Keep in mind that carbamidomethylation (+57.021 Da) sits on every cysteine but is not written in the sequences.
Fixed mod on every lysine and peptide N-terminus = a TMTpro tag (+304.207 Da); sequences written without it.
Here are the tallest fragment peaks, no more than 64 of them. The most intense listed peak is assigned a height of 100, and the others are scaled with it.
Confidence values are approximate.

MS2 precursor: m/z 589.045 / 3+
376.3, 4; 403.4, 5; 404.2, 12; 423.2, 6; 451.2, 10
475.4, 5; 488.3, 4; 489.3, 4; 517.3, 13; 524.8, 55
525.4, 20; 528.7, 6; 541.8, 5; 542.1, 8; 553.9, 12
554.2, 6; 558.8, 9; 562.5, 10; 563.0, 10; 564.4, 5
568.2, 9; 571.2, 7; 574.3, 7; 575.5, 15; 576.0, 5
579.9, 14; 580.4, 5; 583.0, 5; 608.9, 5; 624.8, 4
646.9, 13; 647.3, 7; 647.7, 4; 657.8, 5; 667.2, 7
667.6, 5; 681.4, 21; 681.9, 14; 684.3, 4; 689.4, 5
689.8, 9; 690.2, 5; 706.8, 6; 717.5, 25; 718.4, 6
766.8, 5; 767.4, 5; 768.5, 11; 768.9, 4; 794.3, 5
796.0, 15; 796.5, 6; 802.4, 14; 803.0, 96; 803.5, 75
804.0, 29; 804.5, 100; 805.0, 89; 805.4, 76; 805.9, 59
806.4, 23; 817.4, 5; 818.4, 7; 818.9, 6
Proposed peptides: {"VLAEAGVTLKR": "firm, 99%"}
Modified residues: only the fixed ones
Elemental formula: C67[13C]14H143N17[15N]4O21
Explained intensity: 16%
Backbone bonds with an ion: 5 of 10
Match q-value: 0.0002
Protein's organism: Streptomyces formicae
Annotation: 376.3 [a1+], 404.2 [b1+], 517.3 [b2+], 524.8 [y7++], 579.9 [b9++], 681.4 [y10++], 717.5 [b4+], 718.4 [b4+ isotope], 796.0 [b10++]

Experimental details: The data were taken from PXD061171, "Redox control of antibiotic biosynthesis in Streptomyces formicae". Sampled organism(s): Streptomyces formicae. Sample conditions: material: whole-cell biomass; medium: SFM agar; time: 5 days growth. Proteins were cut into peptides with trypsin. The spectra come from Orbitrap Eclipse, and fragmentation was by CID. Fragments were measured at unit resolution, so match them within 0.5 m/z.